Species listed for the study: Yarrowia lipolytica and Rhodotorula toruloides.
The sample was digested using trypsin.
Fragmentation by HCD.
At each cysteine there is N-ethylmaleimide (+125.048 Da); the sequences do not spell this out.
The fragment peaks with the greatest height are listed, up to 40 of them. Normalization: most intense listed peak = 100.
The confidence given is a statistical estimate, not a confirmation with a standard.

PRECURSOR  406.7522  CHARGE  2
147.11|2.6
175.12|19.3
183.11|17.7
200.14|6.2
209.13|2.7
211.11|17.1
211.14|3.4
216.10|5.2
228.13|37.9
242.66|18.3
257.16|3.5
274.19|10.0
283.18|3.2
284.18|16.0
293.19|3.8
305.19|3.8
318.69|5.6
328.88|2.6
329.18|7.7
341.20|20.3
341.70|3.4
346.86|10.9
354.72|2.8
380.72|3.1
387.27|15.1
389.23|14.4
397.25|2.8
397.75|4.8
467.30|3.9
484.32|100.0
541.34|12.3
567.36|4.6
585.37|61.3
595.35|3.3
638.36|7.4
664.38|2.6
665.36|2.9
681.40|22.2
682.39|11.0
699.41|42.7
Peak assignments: 175.12 [y1] | 274.19 [y2] | 387.27 [y3] | 484.32 [y4] | 242.66 [y4^2+] | 585.37 [y5] | 293.19 [y5^2+] | 699.41 [y6] | 228.13 [b2] | 329.18 [b3] | 257.16 [y2-17] | 467.30 [y4-17] | 567.36 [y5-18] | 284.18 [y5-18^2+] | 681.40 [y6-18] | 682.39 [y6-17] | 341.20 [y6-18^2+] | 341.70 [y6-17^2+] | 211.11 [b2-17] | 200.14 [a2] | 397.75 [p-18^2+] | 211.14 [internal PL] | 216.10 [internal NT]
Sequence: LNTPLVR
Conf.: 99%
Chemical formula: C36H65N11O10
Mass error: -2.1 ppm
Share of listed intensity explained: 81%
Cleavages seen: 6 of 6
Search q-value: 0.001